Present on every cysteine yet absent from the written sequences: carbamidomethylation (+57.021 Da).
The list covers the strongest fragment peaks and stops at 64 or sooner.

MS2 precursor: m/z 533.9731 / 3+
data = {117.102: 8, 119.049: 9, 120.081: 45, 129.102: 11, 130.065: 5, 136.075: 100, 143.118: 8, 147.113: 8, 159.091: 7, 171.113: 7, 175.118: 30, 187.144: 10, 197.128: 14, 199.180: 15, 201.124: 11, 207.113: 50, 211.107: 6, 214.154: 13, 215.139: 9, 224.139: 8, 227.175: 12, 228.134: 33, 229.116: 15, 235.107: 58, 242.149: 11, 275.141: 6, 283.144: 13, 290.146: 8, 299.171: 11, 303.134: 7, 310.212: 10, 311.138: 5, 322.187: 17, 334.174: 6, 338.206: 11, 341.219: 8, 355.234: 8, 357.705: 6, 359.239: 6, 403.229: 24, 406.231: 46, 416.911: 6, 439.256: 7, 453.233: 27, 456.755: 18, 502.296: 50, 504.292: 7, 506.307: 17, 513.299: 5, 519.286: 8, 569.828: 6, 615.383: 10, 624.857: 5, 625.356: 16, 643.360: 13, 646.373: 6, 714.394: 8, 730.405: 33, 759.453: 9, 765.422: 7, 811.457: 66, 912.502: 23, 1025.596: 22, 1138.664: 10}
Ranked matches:
1) YAVQLLTPAHFLAR (prob. 0.99)
Mods: none | Molecular formula: C76H118N20O18 | Calculated monoisotopic mass: 1598.8933 Da | Intensity explained: 65% | Neutral mass: 1598.897 Da
Fragment ions:
| m/z | ion |
|---|---|
| 120.081 | Imm-F |
| 136.075 | Imm-Y |
| 143.118 | int AV-CO |
| 171.113 | int AV |
| 175.118 | y1 |
| 187.144 | int LT-CO |
| 197.128 | int LT-H2O |
| 199.180 | int LL-CO |
| 207.113 | a2 |
| 214.154 | int QL-CO |
| 215.139 | int LT |
| 227.175 | int LL |
| 228.134 | int VQ |
| 235.107 | b2 |
| 242.149 | int QL |
| 299.171 | int AVQ |
| 322.187 | y5^2 |
| 334.174 | b3 |
| 341.219 | int VQL |
| 355.234 | int QLL |
| 357.705 | y6^2 |
| 359.239 | y3 |
| 406.231 | y7^2 |
| 456.755 | y8^2 |
| 504.292 | y9-H2O^2 |
| 506.307 | y4 |
| 513.299 | y9^2 |
| 624.857 | y11-H2O^2 |
| 625.356 | y11-NH3^2 |
| 643.360 | y5 |
| 811.457 | y7 |
| 912.502 | y8 |
| 1138.664 | y10 |

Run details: Digestion of the proteins employed trypsin. Instrument: Q Exactive HF-X (fragmentation by HCD).